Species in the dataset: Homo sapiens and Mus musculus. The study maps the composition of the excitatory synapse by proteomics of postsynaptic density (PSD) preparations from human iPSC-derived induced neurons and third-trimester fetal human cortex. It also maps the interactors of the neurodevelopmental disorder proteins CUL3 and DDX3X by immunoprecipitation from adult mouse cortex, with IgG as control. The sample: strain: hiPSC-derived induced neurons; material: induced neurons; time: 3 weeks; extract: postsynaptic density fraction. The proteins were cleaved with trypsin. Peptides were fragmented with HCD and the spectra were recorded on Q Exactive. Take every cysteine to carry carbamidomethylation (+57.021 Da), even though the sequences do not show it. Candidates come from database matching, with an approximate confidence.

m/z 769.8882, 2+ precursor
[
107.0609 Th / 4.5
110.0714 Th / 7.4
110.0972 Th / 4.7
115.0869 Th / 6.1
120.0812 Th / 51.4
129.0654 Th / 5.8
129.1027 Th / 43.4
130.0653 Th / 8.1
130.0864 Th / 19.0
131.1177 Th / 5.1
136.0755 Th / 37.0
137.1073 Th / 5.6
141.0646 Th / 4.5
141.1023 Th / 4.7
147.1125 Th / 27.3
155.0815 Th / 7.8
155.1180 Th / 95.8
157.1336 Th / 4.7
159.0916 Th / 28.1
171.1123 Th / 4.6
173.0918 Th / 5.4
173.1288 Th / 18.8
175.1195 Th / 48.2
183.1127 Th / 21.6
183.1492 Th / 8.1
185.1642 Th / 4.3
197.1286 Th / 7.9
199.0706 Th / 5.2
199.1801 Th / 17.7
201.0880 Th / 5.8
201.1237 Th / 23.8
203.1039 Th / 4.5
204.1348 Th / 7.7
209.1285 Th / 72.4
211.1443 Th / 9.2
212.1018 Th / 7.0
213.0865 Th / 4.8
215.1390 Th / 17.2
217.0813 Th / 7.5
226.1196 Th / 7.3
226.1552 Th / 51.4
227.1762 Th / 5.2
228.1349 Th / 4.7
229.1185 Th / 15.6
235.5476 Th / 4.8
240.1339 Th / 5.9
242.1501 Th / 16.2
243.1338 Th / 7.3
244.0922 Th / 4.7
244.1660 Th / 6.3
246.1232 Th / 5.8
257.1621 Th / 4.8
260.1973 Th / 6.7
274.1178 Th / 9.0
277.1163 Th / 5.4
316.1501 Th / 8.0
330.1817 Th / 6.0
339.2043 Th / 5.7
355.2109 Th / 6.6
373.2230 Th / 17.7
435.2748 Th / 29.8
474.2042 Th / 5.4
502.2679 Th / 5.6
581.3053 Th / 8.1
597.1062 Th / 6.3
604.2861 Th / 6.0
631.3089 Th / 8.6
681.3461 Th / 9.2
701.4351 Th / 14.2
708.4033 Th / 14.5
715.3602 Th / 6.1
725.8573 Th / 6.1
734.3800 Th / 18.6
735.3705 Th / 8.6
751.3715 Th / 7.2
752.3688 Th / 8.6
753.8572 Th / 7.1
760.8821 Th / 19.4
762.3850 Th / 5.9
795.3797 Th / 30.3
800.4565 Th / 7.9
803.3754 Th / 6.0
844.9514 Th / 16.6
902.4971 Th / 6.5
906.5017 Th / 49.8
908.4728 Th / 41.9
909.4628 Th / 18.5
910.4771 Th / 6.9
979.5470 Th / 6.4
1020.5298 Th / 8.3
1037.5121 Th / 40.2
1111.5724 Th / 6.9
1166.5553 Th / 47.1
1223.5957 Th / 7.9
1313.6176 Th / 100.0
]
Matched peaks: {"y1": 175.12, "y3": 435.27, "y5": 681.35, "y6": 795.38, "y7": 908.47, "y8": 1037.51, "y9": 1166.56, "y10": 1313.62, "b2": 226.16, "b3": 373.22, "b4": 502.27, "b5": 631.31, "b2-NH3": 209.13, "b3-H2O": 355.21, "precursor-H2O(2+)": 760.88, "LNMD internal": 474.20, "imm(F)": 120.08}
Leading candidate: (+26.02)-AKFEELNMDLFR, 0.80
Precursor neutral mass: 1537.762 Da